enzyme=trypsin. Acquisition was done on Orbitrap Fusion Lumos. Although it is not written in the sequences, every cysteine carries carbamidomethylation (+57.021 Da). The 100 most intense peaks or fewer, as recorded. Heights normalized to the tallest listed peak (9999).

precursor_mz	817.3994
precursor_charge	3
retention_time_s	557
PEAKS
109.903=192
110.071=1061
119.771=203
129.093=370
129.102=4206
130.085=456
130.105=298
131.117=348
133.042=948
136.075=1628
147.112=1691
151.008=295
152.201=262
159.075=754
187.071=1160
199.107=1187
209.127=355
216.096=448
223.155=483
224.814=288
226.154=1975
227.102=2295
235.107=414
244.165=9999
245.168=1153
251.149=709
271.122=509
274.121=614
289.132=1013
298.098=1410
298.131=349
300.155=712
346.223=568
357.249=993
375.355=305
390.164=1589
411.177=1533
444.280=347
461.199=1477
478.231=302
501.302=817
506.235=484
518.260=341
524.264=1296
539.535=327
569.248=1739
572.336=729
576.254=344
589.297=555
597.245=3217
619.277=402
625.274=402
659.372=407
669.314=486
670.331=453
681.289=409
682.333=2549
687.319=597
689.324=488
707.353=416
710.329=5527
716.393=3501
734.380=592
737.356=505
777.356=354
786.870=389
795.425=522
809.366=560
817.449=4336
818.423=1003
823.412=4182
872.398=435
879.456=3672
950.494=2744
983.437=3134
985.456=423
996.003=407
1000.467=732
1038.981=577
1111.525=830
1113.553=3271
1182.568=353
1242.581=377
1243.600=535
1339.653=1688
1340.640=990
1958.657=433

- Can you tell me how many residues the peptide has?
  Residue count: 22.

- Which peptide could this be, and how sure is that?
  GEICHLLCKPEYAYGSAGSLPK
Reliability: 99%

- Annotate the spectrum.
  [(244.165, "y2+"), (710.329, "b6+"), (129.102, "y1-H2O+"), (823.412, "b7+"), (879.456, "y9+"), (716.393, "y8+"), (1113.553, "y11+"), (597.245, "b5+"), (983.437, "b8+"), (950.494, "y10+"), (682.333, "a6+"), (227.102, "internal PE"), (226.154, "y2-H2O+"), (569.248, "a5+"), (147.112, "y1+"), (1339.653, "y13+"), (136.075, "Imm-Y"), (390.164, "internal PEY"), (411.177, "internal ICH"), (461.199, "internal PEYA"), (298.098, "internal CH"), (524.264, "internal ICHL"), (199.107, "internal PE-CO"), (187.071, "b2+"), (245.168, "y2+ 13C"), (110.071, "Imm-H"), (289.132, "internal CK"), (357.249, "y3+"), (133.042, "Imm-C(cam)"), (1111.525, "b9+"), (501.302, "y5+"), (159.075, "a2+"), (572.336, "y6+"), (300.155, "b3+"), (251.149, "internal HL"), (274.121, "internal IC"), (734.380, "y14++"), (669.314, "b11++"), (223.155, "internal HL-CO"), (130.085, "y1-NH3+"), (670.331, "y13++"), (216.096, "internal GSA"), (235.107, "internal YA"), (681.289, "internal PEYAYG"), (996.003, "y18++"), (659.372, "y7+"), (777.356, "b13-H2O++"), (444.280, "y4+"), (518.260, "internal KPEY"), (130.105, "y1-H2O+ 13C")]

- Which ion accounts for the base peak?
  You are looking at y2+ at m/z 244.165, which corresponds to the last 2 residues (PK), charge 1+.

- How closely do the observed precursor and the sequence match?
  The deviation from the calculated m/z of 817.3996 is -0.3 ppm.

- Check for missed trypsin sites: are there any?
  Missed cleavages: none.

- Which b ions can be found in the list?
  b2, b3, b5, b6, b7, b8, b9 and b11.